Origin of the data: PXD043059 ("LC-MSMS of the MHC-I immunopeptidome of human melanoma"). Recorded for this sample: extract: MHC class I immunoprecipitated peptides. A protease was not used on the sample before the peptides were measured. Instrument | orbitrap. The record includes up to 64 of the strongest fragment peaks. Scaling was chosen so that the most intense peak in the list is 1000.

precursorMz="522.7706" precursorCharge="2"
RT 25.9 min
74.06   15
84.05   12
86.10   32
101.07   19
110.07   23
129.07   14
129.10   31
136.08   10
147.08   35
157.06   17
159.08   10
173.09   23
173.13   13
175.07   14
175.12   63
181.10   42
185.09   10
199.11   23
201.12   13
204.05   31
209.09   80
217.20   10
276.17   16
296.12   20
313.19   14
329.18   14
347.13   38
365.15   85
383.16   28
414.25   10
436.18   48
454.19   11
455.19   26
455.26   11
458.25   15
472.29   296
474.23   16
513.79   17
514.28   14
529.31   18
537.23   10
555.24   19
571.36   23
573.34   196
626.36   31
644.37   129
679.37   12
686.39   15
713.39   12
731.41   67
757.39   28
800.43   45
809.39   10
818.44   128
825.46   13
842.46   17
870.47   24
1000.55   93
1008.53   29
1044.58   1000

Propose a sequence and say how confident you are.
1) EPSSATPVTR - 99%

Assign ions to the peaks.
y(1) 175.12
y(2) 276.17
y(4) 472.29
y(5) 573.34
y(6) 644.37
y(7) 731.41
y(8) 818.44
y(9)++ 458.25
y(4)-NH3 455.26
y(6)-H2O 626.36
y(7)-H2O 713.39
y(8)-H2O 800.43
b(2)-H2O 209.09
b(3)-H2O 296.12
b(4)-H2O 383.16
b(5)-H2O 454.19
b(6)-H2O 555.24
a(2) 199.11
imm T 74.06
imm E-H2O 84.05
Looks chimeric with: TTRDSPVLR [z=2] - b(4) 474.23, y(5) 571.36, y(6) 686.39, b(8) 870.47